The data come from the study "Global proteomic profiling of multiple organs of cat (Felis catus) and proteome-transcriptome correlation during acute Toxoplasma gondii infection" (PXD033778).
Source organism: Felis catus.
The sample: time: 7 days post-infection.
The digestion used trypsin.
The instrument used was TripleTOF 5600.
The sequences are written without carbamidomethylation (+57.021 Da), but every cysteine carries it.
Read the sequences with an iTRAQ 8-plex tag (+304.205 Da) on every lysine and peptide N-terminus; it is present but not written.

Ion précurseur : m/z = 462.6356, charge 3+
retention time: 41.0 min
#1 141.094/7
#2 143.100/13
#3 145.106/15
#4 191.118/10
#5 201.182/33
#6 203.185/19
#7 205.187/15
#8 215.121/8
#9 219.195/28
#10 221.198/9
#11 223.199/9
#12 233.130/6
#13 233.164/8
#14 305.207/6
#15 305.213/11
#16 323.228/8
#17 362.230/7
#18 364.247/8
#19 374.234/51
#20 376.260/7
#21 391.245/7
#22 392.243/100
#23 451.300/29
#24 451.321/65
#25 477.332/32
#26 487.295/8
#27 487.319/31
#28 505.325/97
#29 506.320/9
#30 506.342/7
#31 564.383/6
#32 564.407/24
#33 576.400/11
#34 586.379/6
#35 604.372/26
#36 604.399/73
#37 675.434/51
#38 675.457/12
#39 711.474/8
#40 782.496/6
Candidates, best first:
- SIVAFLK, confident, 99%
Modified residues: only the fixed ones; Elemental formula: C52[13C]14H112N14[15N]2O15; Theoretical neutral mass: 1384.8903 Da; Precursor mass error: -3.9 ppm; Backbone bonds with an ion: 6 of 6; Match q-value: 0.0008; Protein match: Thioredoxin domain-containing protein (PDIA5, A0ABI7XN70); Protein positions: 132-138; Measured neutral mass: 1384.885 Da; Stretches of unproven order: none
Fragment ions: 305.213 -> cleaved tag; 364.247 -> a1; 392.243 -> b1; 451.321 -> y1; 477.332 -> a2; 487.319 -> b2-H2O; 505.325 -> b2; 564.407 -> y2; 576.400 -> a3; 586.379 -> b3-H2O; 604.399 -> b3; 675.434 -> b4; 711.474 -> y3; 782.496 -> y4